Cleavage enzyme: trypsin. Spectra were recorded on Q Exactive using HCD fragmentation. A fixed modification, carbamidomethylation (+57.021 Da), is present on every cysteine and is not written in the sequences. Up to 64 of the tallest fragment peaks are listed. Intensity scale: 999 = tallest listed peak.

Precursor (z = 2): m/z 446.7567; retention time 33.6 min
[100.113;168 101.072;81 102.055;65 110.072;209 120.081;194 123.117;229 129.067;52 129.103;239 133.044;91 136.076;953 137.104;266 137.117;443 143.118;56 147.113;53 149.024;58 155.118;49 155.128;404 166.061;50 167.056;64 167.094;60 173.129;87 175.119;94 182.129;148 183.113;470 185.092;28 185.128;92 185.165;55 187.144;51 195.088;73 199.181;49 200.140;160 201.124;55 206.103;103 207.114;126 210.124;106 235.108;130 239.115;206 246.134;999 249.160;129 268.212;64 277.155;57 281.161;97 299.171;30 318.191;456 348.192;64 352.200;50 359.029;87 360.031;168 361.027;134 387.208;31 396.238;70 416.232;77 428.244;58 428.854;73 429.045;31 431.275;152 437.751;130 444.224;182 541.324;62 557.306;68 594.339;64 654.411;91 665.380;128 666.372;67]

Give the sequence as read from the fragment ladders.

The precursor sits at m/z 446.7567 with charge 2+, so the neutral mass is 891.499 Da.

y series, C-terminal end first, starting from the mass of water plus a proton (19.018):
y1 155.128: +136.110 = K(+8.01)
y2 318.191: +163.063 = Y
y3 431.275: +113.084 = L/I
y4 594.339: +163.064 = Y
y5 665.380: +71.041 = A
Gap between the last y ion and the whole peptide (MH+): 227.13 = possibly A + R, or L/I + N, or Q + V

These steps get as far as {227.13}AYLYK(+8), leaving the gaps open. Any L could be I.

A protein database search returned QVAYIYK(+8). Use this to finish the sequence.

227.13 = QV (calculated 227.127)
Its calculated mass is 891.495 Da, and the precursor gives 891.499.

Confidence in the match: 0.99
Peak labels: 101.072 a1, 136.076 Y immonium, 137.117 y1-H2O, 155.128 y1, 200.140 a2, 210.124 b2-H2O, 281.161 b3-H2O, 299.171 b3, 318.191 y2, 348.192 AYI internal, 431.275 y3, 437.751 precursor-H2O^2+, 444.224 b4-H2O, 557.306 b5-H2O, 594.339 y4, 665.380 y5